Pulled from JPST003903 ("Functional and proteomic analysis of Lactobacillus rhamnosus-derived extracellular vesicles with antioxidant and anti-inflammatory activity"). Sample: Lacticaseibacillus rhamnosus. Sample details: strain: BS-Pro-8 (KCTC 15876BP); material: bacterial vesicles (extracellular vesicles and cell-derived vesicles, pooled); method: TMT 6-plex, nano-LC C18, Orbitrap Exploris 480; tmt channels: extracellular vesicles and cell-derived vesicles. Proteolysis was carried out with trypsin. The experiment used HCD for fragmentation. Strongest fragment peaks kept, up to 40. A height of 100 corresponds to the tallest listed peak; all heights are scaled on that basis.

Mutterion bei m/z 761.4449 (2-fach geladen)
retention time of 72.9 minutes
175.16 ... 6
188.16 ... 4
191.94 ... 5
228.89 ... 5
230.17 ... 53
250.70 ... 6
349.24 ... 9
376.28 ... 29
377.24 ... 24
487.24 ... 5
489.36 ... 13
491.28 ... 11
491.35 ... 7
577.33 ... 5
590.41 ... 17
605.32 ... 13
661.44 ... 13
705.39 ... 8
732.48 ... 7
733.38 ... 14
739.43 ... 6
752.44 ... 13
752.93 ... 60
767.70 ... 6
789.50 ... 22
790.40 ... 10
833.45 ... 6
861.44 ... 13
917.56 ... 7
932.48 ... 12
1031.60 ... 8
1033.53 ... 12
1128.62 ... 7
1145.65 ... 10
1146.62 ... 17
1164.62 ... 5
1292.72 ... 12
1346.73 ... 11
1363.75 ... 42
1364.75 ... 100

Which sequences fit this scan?
[TMT6plex]-FNNQGAATLK[TMT6plex], high

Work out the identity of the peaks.
230.17 [cleaved tag], 349.24 [a1], 376.28 [y1], 377.24 [b1], 489.36 [y2], 491.28 [b2], 577.33 [a3], 590.41 [y3], 605.32 [b3], 661.44 [y4], 705.39 [a4], 732.48 [y5], 733.38 [b4], 752.44 [precursor-H2O++], 752.93 [precursor-NH3++], 789.50 [y6], 790.40 [b5], 833.45 [a6], 861.44 [b6], 917.56 [y7], 932.48 [b7], 1031.60 [y8], 1033.53 [b8], 1145.65 [y9]